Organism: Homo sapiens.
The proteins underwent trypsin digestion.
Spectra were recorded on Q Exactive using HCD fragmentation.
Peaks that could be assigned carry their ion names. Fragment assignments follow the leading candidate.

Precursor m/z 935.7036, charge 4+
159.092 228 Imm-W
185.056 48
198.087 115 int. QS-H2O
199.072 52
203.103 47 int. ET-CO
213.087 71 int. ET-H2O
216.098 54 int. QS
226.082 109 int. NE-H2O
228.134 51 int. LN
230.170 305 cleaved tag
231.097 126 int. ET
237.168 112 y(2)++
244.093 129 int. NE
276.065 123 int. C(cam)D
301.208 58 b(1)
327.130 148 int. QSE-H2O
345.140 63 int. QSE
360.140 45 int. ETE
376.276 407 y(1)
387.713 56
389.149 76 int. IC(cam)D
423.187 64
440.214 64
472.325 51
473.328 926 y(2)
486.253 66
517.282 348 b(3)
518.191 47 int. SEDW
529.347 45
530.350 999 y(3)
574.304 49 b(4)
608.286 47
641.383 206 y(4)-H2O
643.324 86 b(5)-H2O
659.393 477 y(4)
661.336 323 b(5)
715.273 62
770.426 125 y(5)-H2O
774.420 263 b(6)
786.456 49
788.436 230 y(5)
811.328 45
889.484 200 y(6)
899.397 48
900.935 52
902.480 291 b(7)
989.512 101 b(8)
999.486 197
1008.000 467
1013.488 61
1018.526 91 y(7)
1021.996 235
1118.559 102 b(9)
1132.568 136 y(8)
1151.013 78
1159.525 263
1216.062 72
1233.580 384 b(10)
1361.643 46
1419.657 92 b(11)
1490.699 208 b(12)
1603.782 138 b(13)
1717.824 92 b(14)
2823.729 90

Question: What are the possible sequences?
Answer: (tmt)-ATDGSLQSEDWALNM(ox)EIC(cam)DIINETEEGPK(tmt)
Confidence: 90%

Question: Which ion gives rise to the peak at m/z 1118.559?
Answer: mz=1118.559; ion=b(9); description=the first 9 residues (ATDGSLQSE), charge 1+